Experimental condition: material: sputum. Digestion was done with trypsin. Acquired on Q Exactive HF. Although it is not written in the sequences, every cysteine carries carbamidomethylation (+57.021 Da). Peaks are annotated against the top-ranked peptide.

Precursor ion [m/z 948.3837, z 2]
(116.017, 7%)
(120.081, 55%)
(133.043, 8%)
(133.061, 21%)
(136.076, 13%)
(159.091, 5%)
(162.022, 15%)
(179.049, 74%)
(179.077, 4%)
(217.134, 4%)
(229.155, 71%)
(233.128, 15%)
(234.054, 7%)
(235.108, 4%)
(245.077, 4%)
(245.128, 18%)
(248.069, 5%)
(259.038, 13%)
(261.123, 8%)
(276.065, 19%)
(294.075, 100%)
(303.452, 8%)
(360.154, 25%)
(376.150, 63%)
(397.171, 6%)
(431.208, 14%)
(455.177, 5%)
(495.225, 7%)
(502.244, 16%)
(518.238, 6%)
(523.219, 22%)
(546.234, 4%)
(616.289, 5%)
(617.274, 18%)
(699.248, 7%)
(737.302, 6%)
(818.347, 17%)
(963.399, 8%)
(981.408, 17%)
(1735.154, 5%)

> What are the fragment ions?
mz,ion
179.049,y1 +C
294.075,y2 +D
360.154,b3 +DPF
546.234,b4 +W
617.274,b5 +A
818.347,b7 +NS
981.408,b8 +Y
276.065,y2-H2O
963.399,b8-H2O
518.238,a4
217.134,int(PF-CO)
233.128,int(YP-CO)
245.128,int(PF)
261.123,int(YP)
376.150,int(PYD)
431.208,int(PFW)
502.244,int(PFWA)
523.219,int(PYDF)
616.289,int(PFWAN)
120.081,imm. F
133.043,imm. C(cam)
136.076,imm. Y
159.091,imm. W

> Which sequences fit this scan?
DPFWANSYPYDFVDC
Assignment confidence: 0.99
Alternative assignments: none found

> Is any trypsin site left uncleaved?
No site was missed.

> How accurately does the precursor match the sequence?
theoretical_mz=948.3827; error=+1.1 ppm.

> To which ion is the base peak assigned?
m/z 294.075: y2, the last 2 residues (DC), charge 1+.